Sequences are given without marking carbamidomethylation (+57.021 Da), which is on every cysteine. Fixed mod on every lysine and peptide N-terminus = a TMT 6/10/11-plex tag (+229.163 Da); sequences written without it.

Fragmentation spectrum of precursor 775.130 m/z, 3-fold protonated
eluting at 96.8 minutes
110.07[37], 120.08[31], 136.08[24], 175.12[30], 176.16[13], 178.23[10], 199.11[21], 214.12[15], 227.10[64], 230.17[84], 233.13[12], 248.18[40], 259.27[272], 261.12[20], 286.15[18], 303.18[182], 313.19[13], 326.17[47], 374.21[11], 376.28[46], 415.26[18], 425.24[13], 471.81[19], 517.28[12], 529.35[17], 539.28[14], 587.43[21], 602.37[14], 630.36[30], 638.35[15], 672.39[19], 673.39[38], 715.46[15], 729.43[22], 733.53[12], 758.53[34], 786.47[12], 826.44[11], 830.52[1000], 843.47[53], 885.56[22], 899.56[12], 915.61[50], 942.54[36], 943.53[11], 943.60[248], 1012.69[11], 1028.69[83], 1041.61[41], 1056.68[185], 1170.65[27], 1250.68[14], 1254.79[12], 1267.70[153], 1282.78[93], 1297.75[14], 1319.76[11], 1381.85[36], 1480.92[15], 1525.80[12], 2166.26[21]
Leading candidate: KAGDIIPEVVNVLVDQR - 99%
Modifications: only the fixed ones | Formula: C98[13C]8H181N25[15N]2O30 | Theoretical neutral mass: 2322.3677 Da | Bonds covered: 13 of 16 | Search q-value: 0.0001 | Source protein: DNA ligase (ligA, O31498)
Labelled peaks:
175.12,y1
199.11,int(PE-CO)
214.12,int(VN)
227.10,int(PE)
230.17,intact tag
286.15,y2-NH3
303.18,y2
313.19,int(VVN)
326.17,int(PEV)
425.24,int(PEVV)
517.28,y4
539.28,int(PEVVN)
587.43,b1
630.36,y5
638.35,int(PEVVNV)
729.43,y6
826.44,y7-NH3
830.52,b4
843.47,y7
915.61,a5
942.54,y8
943.60,b5
1028.69,a6
1041.61,y9
1056.68,b6
1170.65,y10
1250.68,y11-NH3
1254.79,a8
1267.70,y11
1282.78,b8
1381.85,b9
1480.92,b10

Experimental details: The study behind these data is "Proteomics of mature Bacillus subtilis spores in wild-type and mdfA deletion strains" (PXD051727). The sample was obtained from Bacillus subtilis PY79. Sample conditions: strain: PY79; material: mature spores; extract: high pH reversed-phase peptide fraction; fraction: 5. Protease used: trypsin. Analysis was carried out on Orbitrap Fusion.